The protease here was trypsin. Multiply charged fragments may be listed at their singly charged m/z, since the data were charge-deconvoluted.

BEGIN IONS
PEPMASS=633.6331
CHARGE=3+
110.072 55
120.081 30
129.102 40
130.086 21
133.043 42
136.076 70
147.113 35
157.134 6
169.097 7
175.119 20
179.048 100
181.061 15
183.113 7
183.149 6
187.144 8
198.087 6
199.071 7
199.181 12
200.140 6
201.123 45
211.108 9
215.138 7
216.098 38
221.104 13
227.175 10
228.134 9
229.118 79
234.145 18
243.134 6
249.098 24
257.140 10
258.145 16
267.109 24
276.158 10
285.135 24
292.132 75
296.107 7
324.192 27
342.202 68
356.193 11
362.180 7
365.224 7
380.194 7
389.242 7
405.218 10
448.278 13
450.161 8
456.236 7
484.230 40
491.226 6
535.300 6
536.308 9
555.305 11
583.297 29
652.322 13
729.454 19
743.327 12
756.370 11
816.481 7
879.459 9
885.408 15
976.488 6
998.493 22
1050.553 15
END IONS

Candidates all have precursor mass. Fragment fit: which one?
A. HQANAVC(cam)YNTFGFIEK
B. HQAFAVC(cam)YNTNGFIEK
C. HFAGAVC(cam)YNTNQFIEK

Choose C, HFAGAVC(cam)YNTNQFIEK. Matched b and y ions per candidate: 4 for A, 5 for B and 9 for C.

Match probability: 99%
Fragment assignments:
110.072 → imm(H)
120.081 → imm(F)
129.102 → y1-18
130.086 → y1-17
133.043 → imm(C(cam))
136.076 → imm(Y)
147.113 → y1
228.134 → int. GAV
257.140 → a2
258.145 → y2-18
276.158 → y2
285.135 → b2
389.242 → y3
456.236 → a5
484.230 → b5
491.226 → int. TNQF
536.308 → y4
555.305 → a6
583.297 → b6
743.327 → b7
879.459 → y7
976.488 → y8-17